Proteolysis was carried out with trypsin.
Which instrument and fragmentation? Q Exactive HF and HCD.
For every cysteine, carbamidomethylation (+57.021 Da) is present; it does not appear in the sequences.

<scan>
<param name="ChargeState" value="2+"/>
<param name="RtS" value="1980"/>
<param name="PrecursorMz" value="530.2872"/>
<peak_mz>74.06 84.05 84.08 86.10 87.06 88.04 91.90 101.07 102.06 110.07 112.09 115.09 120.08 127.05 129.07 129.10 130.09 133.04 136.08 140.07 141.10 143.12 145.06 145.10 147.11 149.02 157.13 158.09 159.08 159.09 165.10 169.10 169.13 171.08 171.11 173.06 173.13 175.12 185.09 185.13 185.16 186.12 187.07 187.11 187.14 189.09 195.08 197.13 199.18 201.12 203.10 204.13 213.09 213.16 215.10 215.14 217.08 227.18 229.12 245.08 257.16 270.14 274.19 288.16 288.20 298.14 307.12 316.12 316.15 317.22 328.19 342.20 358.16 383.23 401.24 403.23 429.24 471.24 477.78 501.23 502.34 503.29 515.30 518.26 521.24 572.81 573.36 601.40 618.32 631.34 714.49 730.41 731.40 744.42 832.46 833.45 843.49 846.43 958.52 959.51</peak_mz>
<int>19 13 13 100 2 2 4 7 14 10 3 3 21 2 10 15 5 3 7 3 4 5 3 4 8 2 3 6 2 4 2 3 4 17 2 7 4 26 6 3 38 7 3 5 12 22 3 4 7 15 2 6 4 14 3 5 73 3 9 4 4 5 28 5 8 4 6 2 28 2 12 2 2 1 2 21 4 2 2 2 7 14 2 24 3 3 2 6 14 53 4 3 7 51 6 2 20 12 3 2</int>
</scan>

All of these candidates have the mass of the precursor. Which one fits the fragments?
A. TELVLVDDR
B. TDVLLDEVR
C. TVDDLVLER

B

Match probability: 0.99
Peaks accounted for: 175.12 -> y(1), 274.19 -> y(2), 403.23 -> y(3), 518.26 -> y(4), 631.34 -> y(5), 744.42 -> y(6), 843.49 -> y(7), 958.52 -> y(8), 217.08 -> b(2), 316.15 -> b(3), 429.24 -> b(4), 158.09 -> y(1)-NH3, 257.16 -> y(2)-NH3, 501.23 -> y(4)-NH3, 298.14 -> b(3)-H2O, 74.06 -> a(1), 189.09 -> a(2), 288.16 -> a(3), 401.24 -> a(4), 185.16 -> int. VL-CO, 187.11 -> int. DV-CO, 199.18 -> int. LL-CO, 201.12 -> int. LD-CO, 213.16 -> int. VL, 215.10 -> int. DV, 227.18 -> int. LL, 229.12 -> int. LD, 245.08 -> int. DE, 328.19 -> int. DVL, 342.20 -> int. LLD, 358.16 -> int. LDE, 471.24 -> int. LLDE, 84.05 -> immonium E-H2O, 86.10 -> immonium L/I, 88.04 -> immonium D, 102.06 -> immonium E, 112.09 -> immonium R-NH3